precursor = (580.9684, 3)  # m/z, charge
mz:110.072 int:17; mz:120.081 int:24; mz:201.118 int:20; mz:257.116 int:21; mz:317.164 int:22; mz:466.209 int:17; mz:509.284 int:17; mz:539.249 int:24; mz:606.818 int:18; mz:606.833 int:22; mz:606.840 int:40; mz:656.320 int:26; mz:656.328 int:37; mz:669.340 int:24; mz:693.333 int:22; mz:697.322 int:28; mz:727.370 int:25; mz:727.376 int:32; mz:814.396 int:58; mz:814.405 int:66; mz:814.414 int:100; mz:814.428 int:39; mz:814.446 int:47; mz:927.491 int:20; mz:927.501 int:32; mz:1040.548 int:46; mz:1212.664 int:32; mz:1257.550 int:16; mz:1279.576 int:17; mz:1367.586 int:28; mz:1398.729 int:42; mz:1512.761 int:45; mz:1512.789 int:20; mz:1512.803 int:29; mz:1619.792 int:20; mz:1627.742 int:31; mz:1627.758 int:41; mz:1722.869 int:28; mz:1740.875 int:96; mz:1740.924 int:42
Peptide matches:
1. LDNWTALISASKEGHV 0.90
Mods: none; Chemical formula: C77H121N21O25; Calculated mass: 1739.8842 Da; Error: -0.5 ppm; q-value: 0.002; Protein: Kinase D-interacting substrate of 220 kDa (KIDINS220, Q9ULH0); Residues: 69-84; Protein's organism: Homo sapiens; Measured neutral mass: 1739.883 Da
Assigned peaks:
110.07: immonium H
606.83: y12^2+
656.33: y6
727.38: y7
814.41: b7
927.49: b8
1212.66: y12
1398.73: y13
1512.79: y14

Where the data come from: Sample from Homo sapiens. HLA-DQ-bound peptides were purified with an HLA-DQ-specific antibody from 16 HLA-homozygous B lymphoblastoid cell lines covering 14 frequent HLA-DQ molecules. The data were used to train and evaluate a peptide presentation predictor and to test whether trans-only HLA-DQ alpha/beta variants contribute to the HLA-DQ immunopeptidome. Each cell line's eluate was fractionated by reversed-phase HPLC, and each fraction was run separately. Undigested sample; no protease applied. MS/MS acquired on TripleTOF 5600.